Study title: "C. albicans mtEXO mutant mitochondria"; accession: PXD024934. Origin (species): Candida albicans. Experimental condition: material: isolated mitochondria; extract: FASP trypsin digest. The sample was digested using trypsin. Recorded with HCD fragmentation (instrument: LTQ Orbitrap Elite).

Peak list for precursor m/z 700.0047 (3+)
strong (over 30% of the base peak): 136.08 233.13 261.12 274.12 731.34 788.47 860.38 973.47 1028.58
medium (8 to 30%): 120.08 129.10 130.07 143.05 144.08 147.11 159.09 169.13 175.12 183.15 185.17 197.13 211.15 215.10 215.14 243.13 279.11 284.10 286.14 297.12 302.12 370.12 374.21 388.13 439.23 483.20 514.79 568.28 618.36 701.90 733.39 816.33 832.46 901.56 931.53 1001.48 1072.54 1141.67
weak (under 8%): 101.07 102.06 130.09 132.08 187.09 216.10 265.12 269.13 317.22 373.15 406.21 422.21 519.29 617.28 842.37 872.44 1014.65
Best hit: DWASQGNGPLVLEYETYR
Assignment confidence: near certain, 99%
PTMs: none
Error: +5.7 ppm
Source protein: Pyruvate dehydrogenase E1 component subunit alpha (PDA1, Q5A0Z9)
Residues: 271-288
Stretches of unproven order: D1-W2, S4-G8, P9-L10, T16-Y17
What each peak is: y1 +R 175.12, y3 +TY 439.23, y4 +E 568.28, y5 +Y 731.34, y6 +E 860.38, y7 +L 973.47, y8 +V 1072.54, b2 +DW 302.12, b3 +A 373.15, b8 816.33, y3-17 422.21, y6-18 842.37, b2-18 284.10, a2 274.12, int NGP 269.13, imm Q 101.07, imm E 102.06, imm Y 136.08, imm W 159.09